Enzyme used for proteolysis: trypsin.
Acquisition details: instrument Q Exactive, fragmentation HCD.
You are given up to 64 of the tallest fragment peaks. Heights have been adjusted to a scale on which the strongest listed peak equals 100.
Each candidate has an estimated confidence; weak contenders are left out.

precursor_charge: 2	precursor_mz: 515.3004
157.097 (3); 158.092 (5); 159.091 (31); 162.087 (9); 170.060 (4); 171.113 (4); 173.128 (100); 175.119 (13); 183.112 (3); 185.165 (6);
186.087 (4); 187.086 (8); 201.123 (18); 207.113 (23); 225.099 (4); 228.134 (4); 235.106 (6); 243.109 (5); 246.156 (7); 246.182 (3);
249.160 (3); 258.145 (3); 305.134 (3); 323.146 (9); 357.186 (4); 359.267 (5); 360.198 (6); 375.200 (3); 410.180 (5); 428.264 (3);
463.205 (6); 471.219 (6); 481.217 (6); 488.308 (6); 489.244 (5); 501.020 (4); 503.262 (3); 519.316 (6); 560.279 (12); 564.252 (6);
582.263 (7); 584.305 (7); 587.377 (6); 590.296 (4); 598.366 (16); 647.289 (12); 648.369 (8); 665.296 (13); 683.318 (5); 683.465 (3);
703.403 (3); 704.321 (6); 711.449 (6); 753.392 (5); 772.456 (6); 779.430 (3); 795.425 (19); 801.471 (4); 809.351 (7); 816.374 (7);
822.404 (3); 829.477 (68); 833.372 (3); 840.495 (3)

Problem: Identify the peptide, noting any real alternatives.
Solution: SLGGQVELVK
Confidence: 0.99

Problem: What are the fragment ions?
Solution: 246.182 is y2+ +VK | 359.267 is y3+ +L | 488.308 is y4+ +E | 587.377 is y5+ +V | 772.456 is y7+ +GQ | 829.477 is y8+ +G | 201.123 is b2+ +SL | 258.145 is b3+ +G | 183.112 is b2-H2O+ | 173.128 is a2+ | 228.134 is internal LGG | 243.109 is internal GGQ
Likely interfering peptide: RLASIGLENTEANR (3+), giving 175.119 is y1+ | 360.198 is y3+ | 428.264 is b4+ | 489.244 is y4+ | 598.366 is b6+ | 711.449 is b7+ | 833.372 is y7+ | 840.495 is b8+